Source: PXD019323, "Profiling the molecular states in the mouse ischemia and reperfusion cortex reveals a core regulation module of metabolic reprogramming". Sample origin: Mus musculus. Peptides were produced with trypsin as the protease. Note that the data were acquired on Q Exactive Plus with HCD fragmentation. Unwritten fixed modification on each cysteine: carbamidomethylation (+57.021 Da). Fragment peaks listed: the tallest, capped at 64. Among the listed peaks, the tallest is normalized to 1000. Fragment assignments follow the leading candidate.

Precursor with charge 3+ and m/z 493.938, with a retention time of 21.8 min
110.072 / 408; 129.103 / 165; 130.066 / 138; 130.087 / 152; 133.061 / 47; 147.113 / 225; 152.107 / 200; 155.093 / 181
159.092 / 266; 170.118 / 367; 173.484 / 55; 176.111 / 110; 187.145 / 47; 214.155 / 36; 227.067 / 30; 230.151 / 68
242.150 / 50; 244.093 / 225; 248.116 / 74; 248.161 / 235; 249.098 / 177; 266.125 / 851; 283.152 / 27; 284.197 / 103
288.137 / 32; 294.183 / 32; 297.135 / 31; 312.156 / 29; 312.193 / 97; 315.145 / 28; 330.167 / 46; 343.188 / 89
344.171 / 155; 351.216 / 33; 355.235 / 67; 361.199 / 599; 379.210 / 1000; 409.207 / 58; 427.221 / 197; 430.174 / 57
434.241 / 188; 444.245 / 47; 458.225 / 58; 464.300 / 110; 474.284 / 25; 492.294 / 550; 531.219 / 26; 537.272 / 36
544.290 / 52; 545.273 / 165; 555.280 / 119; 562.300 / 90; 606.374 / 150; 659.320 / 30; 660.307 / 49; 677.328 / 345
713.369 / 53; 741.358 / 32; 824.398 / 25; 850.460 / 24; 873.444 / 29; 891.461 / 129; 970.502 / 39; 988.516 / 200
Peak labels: 110.072 imm. H, 129.103 y1-18, 130.087 y1-17, 147.113 y1, 159.092 imm. W, 214.155 int(QI-28), 230.151 y2-18, 242.150 int(QI), 244.093 int(DQ), 248.116 b2-18, 248.161 y2, 249.098 b2-17, 266.125 b2, 284.197 int(PK(+86.04)-28), 288.137 int(WT), 312.193 int(PK(+86.04)), 315.145 int(QW), 330.167 int(K(+86.04)D), 351.216 a3, 355.235 int(QIL), 361.199 b3-18, 379.210 b3, 427.221 int(PK(+86.04)D), 430.174 int(DQW), 434.241 y3, 458.225 int(K(+86.04)DQ), 464.300 a4, 474.284 b4-18, 492.294 b4, 531.219 int(DQWT), 544.290 y4-18, 545.273 y4-17, 555.280 int(PK(+86.04)DQ), 562.300 y4, 659.320 y5-18, 660.307 y5-17, 677.328 y5, 741.358 int(PK(+86.04)DQW), 873.444 y6-18, 891.461 y6, 970.502 y7-18, 988.516 y7
Rank 1: HQILPK(+86.04)DQWTK [90%]
Mods: hydroxyisobutyrylation on K6
Theoretical neutral mass: 1478.7882 Da
Share of listed intensity explained: 79%
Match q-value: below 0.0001
From protein: Cytochrome b-c1 complex subunit 7 (Uqcrb, Q9D855)
Residues: 73-83
Observed mass: 1478.792 Da
Order not fixed by the main ion series: H1-Q2